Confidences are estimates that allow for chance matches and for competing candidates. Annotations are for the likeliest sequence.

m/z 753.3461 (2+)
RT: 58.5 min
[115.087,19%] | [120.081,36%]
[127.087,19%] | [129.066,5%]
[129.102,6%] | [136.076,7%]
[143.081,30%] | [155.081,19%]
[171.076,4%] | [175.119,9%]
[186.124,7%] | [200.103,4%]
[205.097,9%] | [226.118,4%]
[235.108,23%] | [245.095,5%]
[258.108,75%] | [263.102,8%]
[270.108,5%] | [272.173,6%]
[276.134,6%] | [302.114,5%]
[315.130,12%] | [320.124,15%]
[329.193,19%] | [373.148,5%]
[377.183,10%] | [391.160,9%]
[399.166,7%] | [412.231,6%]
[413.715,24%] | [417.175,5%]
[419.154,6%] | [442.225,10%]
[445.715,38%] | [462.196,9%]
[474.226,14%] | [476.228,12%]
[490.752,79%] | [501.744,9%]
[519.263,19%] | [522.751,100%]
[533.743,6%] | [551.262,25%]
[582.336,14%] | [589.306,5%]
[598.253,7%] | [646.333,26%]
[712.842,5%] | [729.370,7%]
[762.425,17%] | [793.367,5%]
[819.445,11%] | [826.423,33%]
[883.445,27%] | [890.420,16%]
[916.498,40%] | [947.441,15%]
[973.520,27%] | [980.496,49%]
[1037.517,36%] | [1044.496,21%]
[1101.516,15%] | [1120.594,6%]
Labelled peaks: y1 +R (175.119) | y2 +P (272.173) | y3 +G (329.193) | y4 +M(ox) (476.228) | y5 +L (589.306) | y6 +G (646.333) | y7 +M(ox) (793.367) | y8 +P (890.420) | y8^2 (445.715) | y9 +G (947.441) | y9^2 (474.226) | y10 +P (1044.496) | y10^2 (522.751) | y11 +G (1101.516) | y11^2 (551.262) | b2 +AA (143.081) | b3 +D (258.108) | b5 +FG (462.196) | y4-CH4SO (412.231) | y6-CH4SO (582.336) | y7-CH4SO (729.370) | y8-CH4SO (826.423) | y8-CH4SO^2 (413.715) | y9-CH4SO (883.445) | y9-CH4SO^2 (442.225) | y10-CH4SO (980.496) | y10-CH4SO^2 (490.752) | y11-CH4SO (1037.517) | y11-CH4SO^2 (519.263) | a2 (115.087) | GP-CO internal (127.087) | GP internal (155.081) | FG internal (205.097) | DF-CO internal (235.108) | PM(ox) internal (245.095) | DF internal (263.102) | GPM(ox) internal (302.114) | DFG internal (320.124) | ADFG internal (391.160) | PGPM(ox) internal (399.166) | DFGP internal (417.175) | immonium F (120.081)
Match: AADFGPGPM(ox)GLM(ox)GPR
P(correct): 99%
Not ruled out: none found
Mods: oxidation on M9 and oxidation on M12; Molecular formula: C64H100N18O20S2; Calculated monoisotopic mass: 1504.6803 Da; Precursor error: -1.7 ppm; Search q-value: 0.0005; Observed mass: 1504.678 Da

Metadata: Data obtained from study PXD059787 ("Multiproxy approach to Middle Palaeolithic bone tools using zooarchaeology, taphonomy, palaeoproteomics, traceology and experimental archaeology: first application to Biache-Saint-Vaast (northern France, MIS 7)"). For digestion, trypsin was used. Fragmentation was done with HCD.